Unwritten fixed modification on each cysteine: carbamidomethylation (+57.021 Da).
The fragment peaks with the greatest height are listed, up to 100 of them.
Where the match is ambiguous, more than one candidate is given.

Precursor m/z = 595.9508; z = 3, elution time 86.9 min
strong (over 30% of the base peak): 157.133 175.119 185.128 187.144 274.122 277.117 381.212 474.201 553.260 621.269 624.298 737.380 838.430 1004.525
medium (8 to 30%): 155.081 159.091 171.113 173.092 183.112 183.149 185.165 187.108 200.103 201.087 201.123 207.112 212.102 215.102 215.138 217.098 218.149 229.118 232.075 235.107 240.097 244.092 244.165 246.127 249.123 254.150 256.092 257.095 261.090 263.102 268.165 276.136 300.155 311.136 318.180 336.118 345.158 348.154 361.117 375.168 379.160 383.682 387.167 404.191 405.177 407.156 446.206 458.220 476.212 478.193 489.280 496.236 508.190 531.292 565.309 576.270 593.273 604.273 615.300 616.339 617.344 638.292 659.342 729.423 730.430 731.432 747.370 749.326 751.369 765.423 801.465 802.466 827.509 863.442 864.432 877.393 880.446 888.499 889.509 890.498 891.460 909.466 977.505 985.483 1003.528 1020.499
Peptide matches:
1) LCAEFQQATLAGDYAK | 0.99
Elemental formula: C78H120N20O26S; Mass error: -5.5 ppm; Bonds covered: 13 of 15; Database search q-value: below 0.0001; Source protein: 4-hydroxy-tetrahydrodipicolinate synthase (dapA, Q5LMK7)
Fragment annotation: 218.15: y2, 381.21: y3, 496.24: y4, 553.26: y5, 624.30: y6, 737.38: y7, 838.43: y8, 909.47: y9, 274.12: b2, 345.16: b3, 474.20: b4, 621.27: b5, 749.33: b6, 877.39: b7, 201.12: y2-NH3, 891.46: y9-H2O, 1020.50: y10-NH3, 246.13: a2, 446.21: a4, 593.27: a5, 244.09: internal AGD, 336.12: internal GDY, 348.15: internal AEF, 361.12: internal CAE, 387.17: internal EFQ-H2O, 404.19: internal FQQ, 405.18: internal EFQ, 407.16: internal AGDY, 476.21: internal AEFQ

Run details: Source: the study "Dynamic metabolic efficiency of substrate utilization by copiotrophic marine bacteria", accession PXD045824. Species in the dataset: Alteromonas macleodii and Ruegeria pomeroyi DSS-3. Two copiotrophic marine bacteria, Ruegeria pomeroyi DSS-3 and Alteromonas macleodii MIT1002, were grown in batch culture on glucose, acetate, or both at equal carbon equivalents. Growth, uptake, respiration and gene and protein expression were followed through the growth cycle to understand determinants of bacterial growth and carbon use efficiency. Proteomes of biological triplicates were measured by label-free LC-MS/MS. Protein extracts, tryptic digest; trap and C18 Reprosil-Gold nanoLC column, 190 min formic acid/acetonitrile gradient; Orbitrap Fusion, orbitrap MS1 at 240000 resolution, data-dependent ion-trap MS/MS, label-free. Sample details: strain: DSS-3; material: cells; medium: acetate. Digestion protease: trypsin. Data acquired on Orbitrap Fusion.